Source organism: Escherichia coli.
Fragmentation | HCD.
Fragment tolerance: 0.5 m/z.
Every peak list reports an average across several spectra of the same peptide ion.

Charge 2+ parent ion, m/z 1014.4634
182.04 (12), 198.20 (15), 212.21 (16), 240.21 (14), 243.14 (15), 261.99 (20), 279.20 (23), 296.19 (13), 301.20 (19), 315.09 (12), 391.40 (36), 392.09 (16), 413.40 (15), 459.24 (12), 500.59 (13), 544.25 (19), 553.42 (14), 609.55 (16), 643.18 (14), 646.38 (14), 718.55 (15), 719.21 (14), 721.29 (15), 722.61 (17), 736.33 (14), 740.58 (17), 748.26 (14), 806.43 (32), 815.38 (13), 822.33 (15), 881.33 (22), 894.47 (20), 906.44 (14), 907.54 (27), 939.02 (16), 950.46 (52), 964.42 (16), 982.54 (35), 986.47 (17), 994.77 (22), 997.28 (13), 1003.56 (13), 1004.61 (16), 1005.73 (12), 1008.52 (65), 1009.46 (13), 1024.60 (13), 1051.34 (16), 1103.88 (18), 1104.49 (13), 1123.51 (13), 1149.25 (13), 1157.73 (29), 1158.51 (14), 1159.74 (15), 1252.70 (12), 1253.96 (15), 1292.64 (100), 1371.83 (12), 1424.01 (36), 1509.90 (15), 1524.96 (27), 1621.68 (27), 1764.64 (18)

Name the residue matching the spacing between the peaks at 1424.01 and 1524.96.
Here the gap is 100.95, a match for threonine (T) with its residue mass of 101.05.

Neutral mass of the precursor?
Result 2026.912 Da; calc: (m/z − 1.00728) × 2.

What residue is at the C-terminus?
Lysine (K).

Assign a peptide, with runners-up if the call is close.
NM(+15.99)QNTMGQVTTSAEQMLK
Assignment confidence: 0.95

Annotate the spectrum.
391.40	y3+ +MLK
806.43	y7+
907.54	y8+ +T
1008.52	y9+ +T
1292.64	y12+ +GQV
1424.01	y13+ +M
1524.96	y14+ +T
261.99	b2+ +NM(+15.99)
736.33	b6+
1509.90	b14+
243.14	y2-NH3+
1003.56	b9-NH3+
1104.49	b10-NH3+
719.21	b6-NH3+ or y6+
1009.46	y9+ isotope

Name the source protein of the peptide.
ATP-dependent lipid A-core flippase (msbA, P60752), residues 195 to 212.

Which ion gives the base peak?
Peak m/z 1292.64 -> y12+: the last 12 residues (GQVTTSAEQMLK), charge 1+.

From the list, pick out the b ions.
b2, b6 and b14.

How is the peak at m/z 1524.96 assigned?
The peak at m/z 1524.96 comes from y14+, that is, the last 14 residues (TMGQVTTSAEQMLK), charge 1+.